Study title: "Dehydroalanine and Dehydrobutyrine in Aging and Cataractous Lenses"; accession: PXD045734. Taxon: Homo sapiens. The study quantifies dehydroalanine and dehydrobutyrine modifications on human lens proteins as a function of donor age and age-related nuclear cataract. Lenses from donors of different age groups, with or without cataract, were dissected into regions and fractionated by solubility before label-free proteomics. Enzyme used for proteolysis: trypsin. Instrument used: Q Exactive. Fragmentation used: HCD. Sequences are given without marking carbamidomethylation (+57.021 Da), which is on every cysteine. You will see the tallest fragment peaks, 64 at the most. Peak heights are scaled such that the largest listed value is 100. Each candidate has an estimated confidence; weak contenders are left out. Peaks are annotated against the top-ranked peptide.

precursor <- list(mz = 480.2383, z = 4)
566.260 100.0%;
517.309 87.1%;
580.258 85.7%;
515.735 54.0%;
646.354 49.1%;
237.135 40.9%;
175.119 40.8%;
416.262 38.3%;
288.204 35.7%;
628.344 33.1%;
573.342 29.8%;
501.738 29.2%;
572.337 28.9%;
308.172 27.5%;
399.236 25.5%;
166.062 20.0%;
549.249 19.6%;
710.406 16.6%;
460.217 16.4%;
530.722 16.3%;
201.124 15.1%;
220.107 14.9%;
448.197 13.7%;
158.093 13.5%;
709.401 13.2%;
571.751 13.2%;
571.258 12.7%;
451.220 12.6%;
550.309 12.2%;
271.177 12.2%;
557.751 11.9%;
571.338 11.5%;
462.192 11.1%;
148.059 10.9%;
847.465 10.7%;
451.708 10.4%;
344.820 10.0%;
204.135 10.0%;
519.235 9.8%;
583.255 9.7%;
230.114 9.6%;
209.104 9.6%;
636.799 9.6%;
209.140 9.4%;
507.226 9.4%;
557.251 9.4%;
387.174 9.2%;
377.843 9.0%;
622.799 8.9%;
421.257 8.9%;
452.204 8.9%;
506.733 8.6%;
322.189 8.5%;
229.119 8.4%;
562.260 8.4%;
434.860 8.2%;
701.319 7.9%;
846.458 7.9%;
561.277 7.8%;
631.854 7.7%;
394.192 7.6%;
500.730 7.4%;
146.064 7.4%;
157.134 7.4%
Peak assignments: no ion series assigned
Sequence: unassigned
Precursor neutral mass: 1916.924 Da